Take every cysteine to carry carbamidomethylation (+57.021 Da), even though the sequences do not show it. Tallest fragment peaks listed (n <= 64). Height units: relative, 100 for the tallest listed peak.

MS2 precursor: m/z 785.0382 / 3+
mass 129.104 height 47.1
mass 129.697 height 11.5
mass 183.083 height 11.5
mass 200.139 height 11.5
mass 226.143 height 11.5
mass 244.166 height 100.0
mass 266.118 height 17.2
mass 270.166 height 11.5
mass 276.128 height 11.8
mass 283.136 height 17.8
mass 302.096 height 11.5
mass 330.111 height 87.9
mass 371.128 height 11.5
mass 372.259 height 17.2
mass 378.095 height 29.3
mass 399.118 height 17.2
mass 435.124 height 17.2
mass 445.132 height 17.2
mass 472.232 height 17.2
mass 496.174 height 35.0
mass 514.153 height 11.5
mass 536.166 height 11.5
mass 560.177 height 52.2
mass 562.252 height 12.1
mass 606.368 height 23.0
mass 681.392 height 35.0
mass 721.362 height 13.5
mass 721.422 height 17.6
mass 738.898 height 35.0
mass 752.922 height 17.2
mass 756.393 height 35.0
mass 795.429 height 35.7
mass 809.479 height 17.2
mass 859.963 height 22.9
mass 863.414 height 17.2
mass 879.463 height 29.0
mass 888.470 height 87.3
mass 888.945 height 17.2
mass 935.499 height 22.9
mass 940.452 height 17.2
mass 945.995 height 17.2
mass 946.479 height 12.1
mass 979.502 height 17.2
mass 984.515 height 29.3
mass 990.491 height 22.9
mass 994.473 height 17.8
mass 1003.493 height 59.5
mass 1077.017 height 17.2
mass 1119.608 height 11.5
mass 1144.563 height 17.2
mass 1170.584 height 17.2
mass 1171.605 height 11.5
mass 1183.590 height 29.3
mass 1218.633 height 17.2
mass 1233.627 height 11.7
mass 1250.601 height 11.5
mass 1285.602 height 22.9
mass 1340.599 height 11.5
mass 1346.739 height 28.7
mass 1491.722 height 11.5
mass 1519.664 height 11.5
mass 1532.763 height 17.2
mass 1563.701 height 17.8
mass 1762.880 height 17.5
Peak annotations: 244.17 is y2, 372.26 is y3, 606.37 is y5, 681.39 is y12 2+, 738.90 is y13 2+, 795.43 is y14 2+, 859.96 is y15 2+, 888.47 is y16 2+, 946.00 is y17 2+, 1003.49 is y18 2+, 1077.02 is y19 2+, 129.10 is y1-H2O, 879.46 is y16-H2O 2+, 994.47 is y18-H2O 2+, 330.11 is b3-H2O, 445.13 is b4-H2O, 560.18 is b5-H2O, 200.14 is AK internal, 378.10 is M[+15.9949]DD internal
Likeliest peptide: EAM[+15.9949]DDGEIDGNRVTLDYAKPK, probability 99%
Mods: oxidation on M3
Chemical formula: C98H157N27O38S
Mass error: +1.0 ppm
Share of listed intensity explained: 49%
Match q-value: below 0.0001
Observed mass: 2352.093 Da
Stretches of unproven order: E1-A2, G10-D16, Y17-A18, P20-K21

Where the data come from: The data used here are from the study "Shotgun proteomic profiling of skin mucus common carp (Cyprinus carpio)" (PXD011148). The sample derives from Cyprinus carpio. Sample details: material: skin mucus; treatment: non-exposed control; group: non-exposed control. Digestion was done with trypsin. Measurements were performed with TripleTOF 5600 as the instrument.